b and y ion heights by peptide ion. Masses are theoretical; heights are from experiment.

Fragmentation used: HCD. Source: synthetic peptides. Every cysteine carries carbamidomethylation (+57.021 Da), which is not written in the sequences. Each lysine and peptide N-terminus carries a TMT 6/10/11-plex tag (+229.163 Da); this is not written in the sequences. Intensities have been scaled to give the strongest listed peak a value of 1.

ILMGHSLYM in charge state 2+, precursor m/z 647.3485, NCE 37
644.400 : 1.00 b_4
434.749 : 0.76 b_6^2+
391.233 : 0.56 b_5^2+
587.379 : 0.18 b_3
456.338 : 0.12 b_2
781.459 : 0.10 b_5
313.122 : 0.09 y_2
343.254 : 0.09 b_1
868.491 : 0.08 b_6
491.291 : 0.05 b_7^2+
150.058 : 0.02 y_1
572.823 : 0.02 b_8^2+

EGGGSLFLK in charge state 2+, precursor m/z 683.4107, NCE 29
376.276 : 1.00 y_1
1007.609 : 0.90 y_8
359.213 : 0.77 b_1
990.546 : 0.74 b_8
877.462 : 0.57 b_7
730.393 : 0.56 b_6
636.428 : 0.53 y_3
489.360 : 0.40 y_2
617.309 : 0.35 b_5
749.512 : 0.25 y_4
950.587 : 0.24 y_7
530.277 : 0.12 b_4
416.234 : 0.11 b_2
836.544 : 0.10 y_5
893.566 : 0.09 y_6
473.256 : 0.07 b_3

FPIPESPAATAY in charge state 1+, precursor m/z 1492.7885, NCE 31
587.375 : 1.00 b_3
377.239 : 0.60 b_1
474.291 : 0.30 b_2
813.471 : 0.27 b_5
900.503 : 0.24 b_6
906.420 : 0.22 y_9
593.293 : 0.20 y_6
1139.630 : 0.09 b_9
1116.557 : 0.08 y_11
1068.593 : 0.07 b_8
680.325 : 0.06 y_7
1240.677 : 0.06 b_10
1311.715 : 0.05 b_11
425.203 : 0.01 y_4
684.428 : 0.01 b_4

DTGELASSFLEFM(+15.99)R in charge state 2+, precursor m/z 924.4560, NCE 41
632.309 : 1.00 b_4
345.197 : 0.63 b_1
745.393 : 0.58 b_5
175.119 : 0.56 y_1
816.430 : 0.42 b_6
990.494 : 0.26 b_8
903.462 : 0.24 b_7
503.266 : 0.21 b_3
446.245 : 0.18 b_2
1137.562 : 0.15 b_9
1250.647 : 0.10 b_10
1379.689 : 0.09 b_11
469.223 : 0.02 y_3
1526.758 : 0.01 b_12

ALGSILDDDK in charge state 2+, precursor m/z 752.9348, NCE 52
301.207 : 1.00 b_1
471.313 : 0.40 b_3
558.345 : 0.39 b_4
376.276 : 0.38 y_1
414.291 : 0.28 b_2
491.303 : 0.13 y_2
606.330 : 0.06 y_3
671.429 : 0.04 b_5
721.357 : 0.03 y_4
784.513 : 0.01 b_6
834.441 : 0.01 y_5
899.540 : 0.01 b_7

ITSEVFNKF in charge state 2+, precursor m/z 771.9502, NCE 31
1200.646 : 1.00 y_8
689.411 : 0.68 b_8^2+
343.254 : 0.61 b_1
784.456 : 0.54 y_4
759.445 : 0.51 b_5
660.377 : 0.49 b_4
1099.599 : 0.37 y_7
883.524 : 0.36 y_5
637.387 : 0.28 y_3
906.513 : 0.27 b_6
444.302 : 0.22 b_2
523.344 : 0.19 y_2
1020.556 : 0.19 b_7
1012.567 : 0.16 y_6
531.334 : 0.12 b_3

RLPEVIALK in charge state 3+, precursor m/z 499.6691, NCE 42
363.229 : 1.00 b_4^2+
560.397 : 0.71 y_3
376.276 : 0.64 y_1
489.360 : 0.49 y_2
725.451 : 0.31 b_4
412.763 : 0.26 b_5^2+
469.305 : 0.22 b_6^2+
673.481 : 0.20 y_4
504.824 : 0.17 b_7^2+
193.639 : 0.16 b_1^2+
824.519 : 0.15 b_5
386.271 : 0.14 b_1
499.355 : 0.06 b_2
1008.640 : 0.06 b_7
772.549 : 0.05 y_5
937.603 : 0.05 b_6
298.708 : 0.04 b_3^2+
250.181 : 0.03 b_2^2+
998.645 : 0.02 y_7
1121.724 : 0.02 b_8
596.408 : 0.01 b_3

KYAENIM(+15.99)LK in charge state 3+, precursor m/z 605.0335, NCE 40
532.811 : 1.00 b_5^2+
475.789 : 0.58 b_4^2+
376.276 : 0.37 y_1
489.360 : 0.34 y_2
589.353 : 0.26 b_6^2+
411.268 : 0.24 b_3^2+
1064.614 : 0.24 b_5
375.749 : 0.19 b_2^2+
294.218 : 0.14 b_1^2+
587.428 : 0.11 b_1
950.571 : 0.10 b_4
532.305 : 0.09 y_7^2+
636.395 : 0.08 y_3
821.529 : 0.07 b_3
992.565 : 0.07 y_6
750.491 : 0.06 b_2
1177.698 : 0.06 b_6
662.870 : 0.03 b_7^2+
1063.602 : 0.03 y_7
749.479 : 0.02 y_4
719.412 : 0.01 b_8^2+

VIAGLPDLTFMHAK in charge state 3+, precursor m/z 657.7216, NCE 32
683.465 : 1.00 b_5
584.372 : 0.86 y_3
447.313 : 0.81 y_2
292.690 : 0.60 y_3^2+
376.276 : 0.60 y_1
895.545 : 0.55 b_7
715.412 : 0.38 y_4
538.810 : 0.31 y_7^2+
358.210 : 0.21 y_4^2+
431.744 : 0.21 y_5^2+
644.850 : 0.21 y_9^2+
862.481 : 0.21 y_5
570.381 : 0.19 b_4
482.268 : 0.17 y_6^2+
762.926 : 0.14 b_12^2+
1109.677 : 0.14 b_9
1387.786 : 0.14 b_11
329.239 : 0.12 b_1
963.528 : 0.12 y_6
1008.629 : 0.12 b_8
442.323 : 0.10 b_2
513.360 : 0.10 b_3
798.445 : 0.10 b_13^2+
1256.745 : 0.10 b_10
821.963 : 0.07 y_13^2+
1288.692 : 0.07 y_9
765.421 : 0.05 y_12^2+
701.392 : 0.02 y_10^2+
1191.639 : 0.02 y_8

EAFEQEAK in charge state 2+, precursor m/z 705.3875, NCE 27
706.361 : 1.00 b_4
359.213 : 0.42 b_1
447.313 : 0.39 y_2
704.414 : 0.37 y_4
376.276 : 0.29 y_1
963.462 : 0.28 b_6
1051.562 : 0.22 y_7
430.250 : 0.21 b_2
833.457 : 0.20 y_5
980.525 : 0.20 y_6
577.318 : 0.18 b_3
834.419 : 0.16 b_5
576.355 : 0.15 y_3
1034.499 : 0.10 b_7